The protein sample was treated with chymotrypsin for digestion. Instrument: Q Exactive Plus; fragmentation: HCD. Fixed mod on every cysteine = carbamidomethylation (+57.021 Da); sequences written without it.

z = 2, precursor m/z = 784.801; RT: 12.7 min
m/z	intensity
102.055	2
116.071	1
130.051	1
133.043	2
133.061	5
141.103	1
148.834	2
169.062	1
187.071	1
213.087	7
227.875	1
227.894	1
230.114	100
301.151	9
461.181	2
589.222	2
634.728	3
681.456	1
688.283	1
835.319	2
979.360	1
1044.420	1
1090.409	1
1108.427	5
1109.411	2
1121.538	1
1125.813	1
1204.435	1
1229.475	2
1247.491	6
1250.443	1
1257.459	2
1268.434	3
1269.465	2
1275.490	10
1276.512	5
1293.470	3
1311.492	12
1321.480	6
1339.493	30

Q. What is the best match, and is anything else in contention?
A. EGEESRM[+15.9949]SGECAPN
Estimated confidence: 0.99

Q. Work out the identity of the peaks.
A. y2 at 230.114, b12 at 1339.493, a12 at 1311.492, b12-CH4SO at 1275.490, y3 at 301.151, y2-NH3 at 213.087, b12-H2O at 1321.480, b10 at 1108.427, y1 at 133.061, b11 at 1268.434, b11 2+ at 634.728, b7 at 835.319, C(cam) immonium at 133.043, a1 at 102.055, y4 at 461.181, b6 at 688.283, b10-H2O at 1090.409, b10-CH4SO at 1044.420, b2-H2O at 169.062, b11-H2O at 1250.443, b9 at 979.360, b2 at 187.071

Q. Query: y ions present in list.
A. y1, y2, y3 and y4.

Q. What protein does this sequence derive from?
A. Keratin, type II cytoskeletal 1 (KRT1, P04264), residues 487 to 500.

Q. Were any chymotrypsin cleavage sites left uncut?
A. Missed cleavages: none.

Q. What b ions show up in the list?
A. b2, b6, b7, b9, b10, b11 and b12.